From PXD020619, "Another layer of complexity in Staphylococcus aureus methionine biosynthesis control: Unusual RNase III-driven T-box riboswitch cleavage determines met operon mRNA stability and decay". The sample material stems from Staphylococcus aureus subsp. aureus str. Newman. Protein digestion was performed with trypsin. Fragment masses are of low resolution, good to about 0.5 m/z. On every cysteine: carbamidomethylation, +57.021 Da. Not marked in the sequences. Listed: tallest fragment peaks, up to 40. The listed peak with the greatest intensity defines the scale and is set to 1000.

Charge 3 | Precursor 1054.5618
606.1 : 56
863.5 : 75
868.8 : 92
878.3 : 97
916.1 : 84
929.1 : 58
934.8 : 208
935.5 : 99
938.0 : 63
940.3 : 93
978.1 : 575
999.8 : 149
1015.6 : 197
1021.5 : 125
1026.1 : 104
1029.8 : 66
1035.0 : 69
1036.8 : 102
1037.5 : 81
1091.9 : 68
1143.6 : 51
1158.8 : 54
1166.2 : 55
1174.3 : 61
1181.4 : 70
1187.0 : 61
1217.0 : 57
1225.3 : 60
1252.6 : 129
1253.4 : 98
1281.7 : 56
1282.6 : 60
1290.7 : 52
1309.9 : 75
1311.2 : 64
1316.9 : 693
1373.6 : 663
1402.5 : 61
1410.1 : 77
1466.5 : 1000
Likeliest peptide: LSLGVENYEDIER[Label:13C(6)15N(4)]DIIQALDK[Label:13C(6)15N(2)]AQIGEIV
Reliability: very likely
Precursor mass error: +0.4 ppm
Bond coverage: 11 of 27
From protein: homocysteine desulfhydrase (NWMN_0351, A0A0H3KEB2)
Precursor neutral mass: 3160.664 Da
Fragment matches:
606.1 : 56 unknown
863.5 : 75 unknown
868.8 : 92 unknown
878.3 : 97 b23+++
916.1 : 84 b24+++
929.1 : 58 unknown
934.8 : 208 unknown
935.5 : 99 unknown
938.0 : 63 unknown
940.3 : 93 unknown
978.1 : 575 b26+++
999.8 : 149 b17++
1015.6 : 197 b27+++
1021.5 : 125 y18++
1026.1 : 104 b18-H2O++
1029.8 : 66 unknown
1035.0 : 69 b18++
1036.8 : 102 unknown
1037.5 : 81 unknown
1091.9 : 68 b19++
1143.6 : 51 y20++
1158.8 : 54 unknown
1166.2 : 55 unknown
1174.3 : 61 unknown
1181.4 : 70 unknown
1187.0 : 61 unknown
1217.0 : 57 unknown
1225.3 : 60 y21++
1252.6 : 129 b22++
1253.4 : 98 unknown
1281.7 : 56 unknown
1282.6 : 60 unknown
1290.7 : 52 unknown
1309.9 : 75 unknown
1311.2 : 64 unknown
1316.9 : 693 b23++
1373.6 : 663 b24++
1402.5 : 61 unknown
1410.1 : 77 unknown
1466.5 : 1000 b26++